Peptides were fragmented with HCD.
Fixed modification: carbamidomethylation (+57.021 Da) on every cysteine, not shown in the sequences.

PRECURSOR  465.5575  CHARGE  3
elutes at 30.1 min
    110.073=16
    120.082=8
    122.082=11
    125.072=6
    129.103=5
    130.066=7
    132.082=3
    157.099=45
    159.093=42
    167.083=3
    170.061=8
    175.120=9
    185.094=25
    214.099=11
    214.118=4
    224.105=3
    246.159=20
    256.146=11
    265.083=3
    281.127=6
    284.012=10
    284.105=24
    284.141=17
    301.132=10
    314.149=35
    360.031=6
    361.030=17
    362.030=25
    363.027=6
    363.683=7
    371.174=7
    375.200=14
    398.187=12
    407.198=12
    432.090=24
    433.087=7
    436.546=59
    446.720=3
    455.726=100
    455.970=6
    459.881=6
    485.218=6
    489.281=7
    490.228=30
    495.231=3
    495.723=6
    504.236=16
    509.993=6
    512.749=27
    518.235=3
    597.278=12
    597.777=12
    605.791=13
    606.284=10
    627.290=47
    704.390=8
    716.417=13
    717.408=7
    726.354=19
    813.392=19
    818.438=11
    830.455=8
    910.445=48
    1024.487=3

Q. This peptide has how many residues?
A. Residues: 12.

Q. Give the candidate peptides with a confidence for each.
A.
1. SPWNPSVHDEAR [0.99]

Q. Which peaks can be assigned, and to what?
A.
175.120,y1
246.159,y2
375.200,y3
490.228,y4
627.290,y5
314.149,y5++
726.354,y6
363.683,y6++
813.392,y7
407.198,y7++
910.445,y8
455.726,y8++
1024.487,y9
512.749,y9++
605.791,y10++
436.546,y11+++
185.094,b2
371.174,b3
485.218,b4
446.720,y8-H2O++
504.236,y9-NH3++
597.278,y10-NH3++
167.083,b2-H2O
157.099,a2
459.881,precursor-NH3+++
256.146,int. PW-CO
284.141,int. PW
301.132,int. WN
398.187,int. PWN
110.073,imm. H
159.093,imm. W
597.777,y10-NH3++ isotope